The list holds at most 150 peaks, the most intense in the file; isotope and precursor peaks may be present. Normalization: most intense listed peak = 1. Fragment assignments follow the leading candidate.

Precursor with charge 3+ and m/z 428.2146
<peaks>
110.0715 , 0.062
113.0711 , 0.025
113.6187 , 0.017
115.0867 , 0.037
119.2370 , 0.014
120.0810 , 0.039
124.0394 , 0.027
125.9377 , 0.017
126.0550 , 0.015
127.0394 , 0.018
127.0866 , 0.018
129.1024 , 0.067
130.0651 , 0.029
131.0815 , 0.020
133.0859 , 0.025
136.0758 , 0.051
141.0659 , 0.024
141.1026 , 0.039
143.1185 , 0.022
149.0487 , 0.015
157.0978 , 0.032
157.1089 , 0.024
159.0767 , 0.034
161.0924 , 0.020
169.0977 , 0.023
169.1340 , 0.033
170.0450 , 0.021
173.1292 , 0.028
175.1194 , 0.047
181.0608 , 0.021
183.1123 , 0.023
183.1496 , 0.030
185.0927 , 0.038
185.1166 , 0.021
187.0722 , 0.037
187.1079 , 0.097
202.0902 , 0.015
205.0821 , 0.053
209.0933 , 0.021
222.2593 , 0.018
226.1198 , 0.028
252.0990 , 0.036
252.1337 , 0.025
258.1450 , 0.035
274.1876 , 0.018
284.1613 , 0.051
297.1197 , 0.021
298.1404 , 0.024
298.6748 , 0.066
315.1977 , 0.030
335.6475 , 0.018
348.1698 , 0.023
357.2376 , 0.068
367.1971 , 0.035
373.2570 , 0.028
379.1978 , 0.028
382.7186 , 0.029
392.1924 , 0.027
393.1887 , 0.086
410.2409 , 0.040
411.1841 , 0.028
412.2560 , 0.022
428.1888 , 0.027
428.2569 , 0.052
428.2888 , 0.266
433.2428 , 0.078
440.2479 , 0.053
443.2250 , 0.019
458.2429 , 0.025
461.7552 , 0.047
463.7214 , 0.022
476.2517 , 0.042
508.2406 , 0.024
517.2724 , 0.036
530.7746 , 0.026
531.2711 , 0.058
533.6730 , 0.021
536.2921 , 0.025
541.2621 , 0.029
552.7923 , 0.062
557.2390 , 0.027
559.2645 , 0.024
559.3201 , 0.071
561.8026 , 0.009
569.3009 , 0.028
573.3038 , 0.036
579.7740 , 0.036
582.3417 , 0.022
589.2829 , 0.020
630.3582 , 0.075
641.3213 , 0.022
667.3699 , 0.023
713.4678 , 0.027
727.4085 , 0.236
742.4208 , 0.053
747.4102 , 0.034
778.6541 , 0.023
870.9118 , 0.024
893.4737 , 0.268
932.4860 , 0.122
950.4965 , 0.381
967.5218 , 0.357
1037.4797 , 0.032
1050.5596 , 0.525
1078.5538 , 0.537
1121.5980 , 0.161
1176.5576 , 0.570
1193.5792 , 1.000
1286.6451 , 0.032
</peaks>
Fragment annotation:
internal-PA-CO	141.10
internal-PA	169.10
y2-H2O	187.07
y2	205.08
internal-PAE	298.14
b4 2+	298.67
b6 2+	382.72
b9-H2O 2+	530.77
b9-NH3 2+	531.27
b6-NH3	747.41
b7	893.47
b8-H2O	932.49
b8	950.50
a9	1050.56
b9	1078.55
b10-NH3	1176.56
b10	1193.58
ID: RPWRPAEGQDA
Chance of being right: 99%
Molecular formula: C55H83N19O17
Error: +0.4 ppm
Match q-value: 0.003
Organism: Homo sapiens
Observed mass: 1281.622 Da

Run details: Sample: Homo sapiens. Sample details: material: primary tumor tissue (colon); clinical group: colorectal adenocarcinoma; extract: HLA class I peptides (W6/32 immunoprecipitation). No protease was added before measurement. Acquired on Orbitrap Ascend.